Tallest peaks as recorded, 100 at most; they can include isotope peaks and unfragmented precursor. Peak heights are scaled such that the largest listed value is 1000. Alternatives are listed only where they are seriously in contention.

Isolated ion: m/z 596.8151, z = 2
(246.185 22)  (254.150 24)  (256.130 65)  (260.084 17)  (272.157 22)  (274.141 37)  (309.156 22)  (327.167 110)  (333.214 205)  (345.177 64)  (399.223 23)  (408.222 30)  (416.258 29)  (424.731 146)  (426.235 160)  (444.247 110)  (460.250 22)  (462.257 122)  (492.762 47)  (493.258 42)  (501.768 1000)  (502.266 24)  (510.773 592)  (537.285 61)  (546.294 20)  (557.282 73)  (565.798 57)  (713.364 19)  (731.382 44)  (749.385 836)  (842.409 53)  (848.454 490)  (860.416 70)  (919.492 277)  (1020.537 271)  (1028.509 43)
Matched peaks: 246.19 = y2 +VK | 333.21 = y3 +S | 462.26 = y4 +E | 749.39 = y6 +C(+71.04)L | 848.45 = y7 +V | 424.73 = y7 2+ | 919.49 = y8 +A | 460.25 = y8 2+ | 1020.54 = y9 +T | 510.77 = y9 2+ | 546.29 = y10 2+ +A | 274.14 = b3 +TAT | 345.18 = b4 +A | 444.25 = b5 +V | 731.38 = b7 +C(+71.04)L | 860.42 = b8 +E | 501.77 = y9-H2O 2+ | 537.29 = y10-H2O 2+ | 256.13 = b3-H2O | 327.17 = b4-H2O | 426.24 = b5-H2O | 713.36 = b7-H2O | 842.41 = b8-H2O | 1028.51 = b10-H2O | 502.27 = y9-H2O 2+ 13C
Peptide call: TATAVC(+71.04)LESVK - 75%
Measured neutral mass: 1191.616 Da

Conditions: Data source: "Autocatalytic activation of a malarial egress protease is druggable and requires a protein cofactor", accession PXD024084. The sample analysed here came from Plasmodium falciparum 3D7. Conditions of this sample: material: schizonts (in human erythrocytes); extract: anti-HA immunoprecipitate, SDS-PAGE gel band; fraction: gel band H. Peptides were produced with trypsin as the protease. Spectra were acquired by CID fragmentation; the instrument was Orbitrap Fusion Lumos.